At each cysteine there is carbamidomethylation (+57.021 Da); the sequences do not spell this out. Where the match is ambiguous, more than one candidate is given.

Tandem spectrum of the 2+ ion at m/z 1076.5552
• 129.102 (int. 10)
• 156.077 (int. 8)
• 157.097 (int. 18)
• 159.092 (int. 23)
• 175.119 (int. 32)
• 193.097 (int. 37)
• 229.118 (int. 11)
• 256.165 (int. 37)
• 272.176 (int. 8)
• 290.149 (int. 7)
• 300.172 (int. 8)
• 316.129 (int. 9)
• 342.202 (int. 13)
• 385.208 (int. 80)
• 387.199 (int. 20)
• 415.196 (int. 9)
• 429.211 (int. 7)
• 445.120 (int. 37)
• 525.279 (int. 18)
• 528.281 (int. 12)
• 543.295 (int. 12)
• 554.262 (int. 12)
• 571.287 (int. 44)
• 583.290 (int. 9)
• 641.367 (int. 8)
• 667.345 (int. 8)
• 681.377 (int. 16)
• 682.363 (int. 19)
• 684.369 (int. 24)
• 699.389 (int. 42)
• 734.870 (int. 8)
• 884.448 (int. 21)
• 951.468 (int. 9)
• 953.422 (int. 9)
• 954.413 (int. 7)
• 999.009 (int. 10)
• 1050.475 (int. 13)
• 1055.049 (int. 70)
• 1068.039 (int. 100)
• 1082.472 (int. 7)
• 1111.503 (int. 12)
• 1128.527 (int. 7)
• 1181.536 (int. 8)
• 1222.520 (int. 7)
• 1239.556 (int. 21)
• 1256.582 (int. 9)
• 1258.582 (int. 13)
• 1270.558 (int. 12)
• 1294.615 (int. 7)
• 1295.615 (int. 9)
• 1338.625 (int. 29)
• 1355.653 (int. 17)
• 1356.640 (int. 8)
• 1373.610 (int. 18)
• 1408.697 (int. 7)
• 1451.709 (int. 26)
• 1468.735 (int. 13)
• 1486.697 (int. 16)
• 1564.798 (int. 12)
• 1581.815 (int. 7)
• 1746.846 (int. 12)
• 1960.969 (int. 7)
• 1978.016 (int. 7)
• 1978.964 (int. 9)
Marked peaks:
129.10,a1
157.10,b1
159.09,imm W
175.12,y1
229.12,internal-VE
256.17,b2
272.18,internal-WI-CO
290.15,y2
300.17,internal-WI
316.13,internal-EW
385.21,b3
387.20,y3
415.20,internal-VEW
429.21,internal-EWI
525.28,internal-PDVGR
528.28,internal-VEWI
543.30,y4
571.29,b4
583.29,y5-NH3
681.38,y6-H2O
682.36,y6-NH3
684.37,b5
699.39,y6
734.87,y13 2+
884.45,y15 2+
951.47,y9-NH3
1068.04,precursor-NH3 2+
1111.50,y10-NH3
1128.53,y10
1239.56,y11-NH3
1256.58,y11
1338.63,y12-NH3
1355.65,y12
1451.71,y13-NH3
1468.74,y13
1564.80,y14-NH3
1581.82,y14
1960.97,b17-NH3
1978.96,y17-NH3
Best hit: (+43.01)-LVEWIIVQCGPDVGRPDR
Certainty: 0.90
Other contenders: none close
PTMs: carbamylation on the N-terminus | Molecular formula: C94H150N28O28S | Theoretical neutral mass: 2151.0895 Da | Intensity explained: 68% | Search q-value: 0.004 | Residues whose order the peaks leave open: C9-D12, V13-G14

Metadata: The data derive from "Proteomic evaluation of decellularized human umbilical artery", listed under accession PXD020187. Sample: Homo sapiens. Recorded for this sample: material: umbilical artery; treatment: native (not decellularized). Digest: trypsin. MS2 spectra: HCD, acquired on LTQ.